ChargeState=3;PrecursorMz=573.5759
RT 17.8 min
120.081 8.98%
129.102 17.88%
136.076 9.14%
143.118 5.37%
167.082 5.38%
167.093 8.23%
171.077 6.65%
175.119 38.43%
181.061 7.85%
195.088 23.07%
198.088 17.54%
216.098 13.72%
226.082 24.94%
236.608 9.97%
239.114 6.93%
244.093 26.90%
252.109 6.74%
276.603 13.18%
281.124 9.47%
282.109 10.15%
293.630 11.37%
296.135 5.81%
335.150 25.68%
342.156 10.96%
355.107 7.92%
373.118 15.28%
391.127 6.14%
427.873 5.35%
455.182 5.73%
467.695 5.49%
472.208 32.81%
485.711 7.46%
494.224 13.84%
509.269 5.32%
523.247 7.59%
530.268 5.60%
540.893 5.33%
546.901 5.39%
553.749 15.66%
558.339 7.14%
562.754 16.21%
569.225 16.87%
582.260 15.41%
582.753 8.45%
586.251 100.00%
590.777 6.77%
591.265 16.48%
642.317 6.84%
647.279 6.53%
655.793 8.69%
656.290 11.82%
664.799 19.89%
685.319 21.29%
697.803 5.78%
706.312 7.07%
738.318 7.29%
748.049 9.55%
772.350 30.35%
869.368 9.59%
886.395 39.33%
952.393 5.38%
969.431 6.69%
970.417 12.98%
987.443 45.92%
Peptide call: [Carbamyl]-N[Deamidated]TMFGHTNSVNHC[Carbamidomethyl]R
Reliability: 99%
Runners-up: none
Modifications: carbamylation on the N-terminus, deamidation on N1 and carbamidomethylation on C13; Chemical formula: C68H103N25O24S2; Calculated monoisotopic mass: 1717.7049 Da; Precursor error: +0.6 ppm; Matched intensity: 73%; Cleavages seen: 11 of 13; Protein match: Apoptotic protease-activating factor 1 (APAF1, O14727); Organism: Homo sapiens
What each peak is: 120.081 (immonium F) | 167.093 (int GH-CO) | 175.119 (y1) | 195.088 (int GH) | 198.088 (int TN-H2O) | 216.098 (int TN) | 236.608 (y3 2+) | 239.114 (int HT) | 252.109 (int NH) | 293.630 (y4 2+) | 296.135 (int GHT) | 335.150 (y2) | 342.156 (int FGH) | 373.118 (b3-H2O) | 391.127 (b3) | 455.182 (y3-NH3) | 472.208 (y3) | 485.711 (y8-NH3 2+) | 494.224 (y8 2+) | 553.749 (y9-H2O 2+) | 562.754 (y9 2+) | 569.225 (y4-NH3) | 582.260 (y10-H2O 2+) | 582.753 (y10-NH3 2+) | 586.251 (y4) | 591.265 (y10 2+) | 655.793 (y11-H2O 2+) | 656.290 (y11-NH3 2+) | 664.799 (y11 2+) | 685.319 (y5) | 772.350 (y6) | 869.368 (y7-NH3) | 886.395 (y7) | 969.431 (y8-H2O) | 970.417 (y8-NH3) | 987.443 (y8)

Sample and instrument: This sample is of Homo sapiens origin. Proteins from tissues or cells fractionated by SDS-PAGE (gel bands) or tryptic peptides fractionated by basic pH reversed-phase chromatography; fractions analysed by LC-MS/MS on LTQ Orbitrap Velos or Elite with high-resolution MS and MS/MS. Recorded for this sample: clinical group: histologically normal; time: adult; material: natural killer cells; extract: basic reversed-phase peptide fractionation; method: basic reversed-phase fractionation, LTQ Orbitrap Elite; fraction: 13. Digestion was done with trypsin. Which fragmentation method? HCD.